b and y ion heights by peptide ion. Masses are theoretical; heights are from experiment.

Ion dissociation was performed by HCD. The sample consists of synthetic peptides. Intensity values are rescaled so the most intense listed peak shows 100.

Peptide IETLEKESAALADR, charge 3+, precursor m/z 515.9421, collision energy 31
- 175.119: 26 = y1
- 237.637: 4 = y4++
- 243.134: 56 = b2
- 273.156: 2 = y5++
- 290.146: 6 = y2
- 344.182: 14 = b3
- 361.183: 43 = y3
- 474.267: 44 = y4
- 480.759: 23 = y9++
- 536.780: 6 = b10++
- 545.304: 51 = y5
- 586.308: 2 = b5
- 601.822: 17 = y11++
- 616.341: 21 = y6
- 652.346: 100 = y12++
- 703.373: 50 = y7
- 716.868: 41 = y13++
- 832.416: 60 = y8
- 843.446: 2 = b7
- 930.478: 4 = b8
- 960.511: 25 = y9
- 1001.515: 2 = b9
- 1072.552: 5 = b10
- 1089.553: 15 = y10
- 1202.638: 2 = y11

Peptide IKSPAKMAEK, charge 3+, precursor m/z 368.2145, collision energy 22
- 147.113: 10 = y1
- 239.620: 2 = y4++
- 242.186: 7 = b2
- 276.155: 2 = y2
- 303.668: 3 = y5++
- 329.218: 3 = b3
- 339.186: 1 = y6++
- 347.193: 10 = y3
- 387.713: 17 = y7++
- 431.229: 100 = y8++
- 478.233: 19 = y4
- 478.765: 5 = b9++
- 495.276: 76 = y9++
- 497.308: 1 = b5
- 606.328: 5 = y5
- 625.403: 3 = b6
- 677.365: 5 = y6
- 774.418: 14 = y7
- 861.450: 7 = y8

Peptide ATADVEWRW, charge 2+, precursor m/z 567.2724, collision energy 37
- 173.092: 58 = b2
- 205.097: 6 = y1
- 244.129: 3 = b3
- 359.156: 16 = b4
- 361.198: 38 = y2
- 388.198: 1 = y5++
- 458.225: 1 = b5
- 547.278: 100 = y3
- 676.320: 77 = y4
- 775.389: 95 = y5
- 890.416: 75 = y6
- 929.448: 2 = b8
- 961.453: 78 = y7
- 1062.500: 5 = y8

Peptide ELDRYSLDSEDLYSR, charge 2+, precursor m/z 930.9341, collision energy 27
- 175.119: 10 = y1
- 243.134: 2 = b2
- 262.151: 4 = y2
- 425.214: 4 = y3
- 514.262: 10 = b4
- 538.298: 81 = y4
- 653.325: 12 = y5
- 662.289: 4 = b11++
- 677.325: 4 = b5
- 752.357: 94 = y12++
- 764.357: 4 = b6
- 782.368: 4 = y6
- 809.871: 4 = y13++
- 866.413: 40 = y14++
- 869.400: 100 = y7
- 877.441: 6 = b7
- 984.427: 15 = y8
- 992.468: 90 = b8
- 1097.511: 4 = y9
- 1184.543: 12 = y10
- 1208.543: 8 = b10
- 1323.570: 65 = b11
- 1347.606: 15 = y11
- 1436.654: 8 = b12
- 1599.717: 4 = b13
- 1686.749: 4 = b14

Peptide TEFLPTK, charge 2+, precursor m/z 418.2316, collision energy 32
- 147.113: 14 = y1
- 231.098: 26 = b2
- 248.160: 13 = y2
- 345.213: 100 = y3
- 378.166: 4 = b3
- 458.297: 12 = y4
- 605.366: 20 = y5
- 734.408: 5 = y6